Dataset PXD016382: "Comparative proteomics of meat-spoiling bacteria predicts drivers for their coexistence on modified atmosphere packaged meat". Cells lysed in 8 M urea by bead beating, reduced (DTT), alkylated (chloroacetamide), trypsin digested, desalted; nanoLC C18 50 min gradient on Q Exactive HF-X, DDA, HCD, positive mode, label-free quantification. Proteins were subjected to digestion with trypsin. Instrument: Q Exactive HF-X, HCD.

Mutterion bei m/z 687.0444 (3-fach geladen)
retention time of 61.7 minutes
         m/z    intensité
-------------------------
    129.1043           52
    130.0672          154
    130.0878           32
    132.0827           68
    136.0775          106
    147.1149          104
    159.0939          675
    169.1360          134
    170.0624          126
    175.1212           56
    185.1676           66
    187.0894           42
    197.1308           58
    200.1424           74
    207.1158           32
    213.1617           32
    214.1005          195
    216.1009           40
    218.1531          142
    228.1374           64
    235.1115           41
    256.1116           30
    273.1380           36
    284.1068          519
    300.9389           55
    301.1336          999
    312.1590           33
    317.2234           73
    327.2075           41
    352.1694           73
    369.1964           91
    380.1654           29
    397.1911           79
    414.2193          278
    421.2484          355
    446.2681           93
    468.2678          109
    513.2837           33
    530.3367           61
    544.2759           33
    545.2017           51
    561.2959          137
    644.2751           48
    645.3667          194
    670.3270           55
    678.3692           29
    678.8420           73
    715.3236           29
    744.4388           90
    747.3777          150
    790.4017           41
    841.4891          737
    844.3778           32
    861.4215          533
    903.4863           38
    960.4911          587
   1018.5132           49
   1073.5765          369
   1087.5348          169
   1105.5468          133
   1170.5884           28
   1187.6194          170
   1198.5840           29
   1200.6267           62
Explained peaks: {"136.0775": "imm Y", "175.1212": "y(1)", "207.1158": "a(2)", "235.1115": "b(2)", "312.1590": "int PVD", "421.2484": "y(7)++", "530.3367": "y(4)", "544.2759": "b(10)-H2O++", "645.3667": "y(5)", "744.4388": "y(6)", "790.4017": "b(7)", "841.4891": "y(7)", "903.4863": "b(8)", "1018.5132": "b(9)", "1087.5348": "b(10)-H2O", "1105.5468": "b(10)", "1200.6267": "b(11)-H2O"}
Putative peptide: YALTHGFLDSIPVDEILR
Estimated confidence: secure
Intensity explained: 24%
Backbone bonds with an ion: 10 of 17
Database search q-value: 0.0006
Species: Carnobacterium divergens
Specificity: one end was not made by the enzyme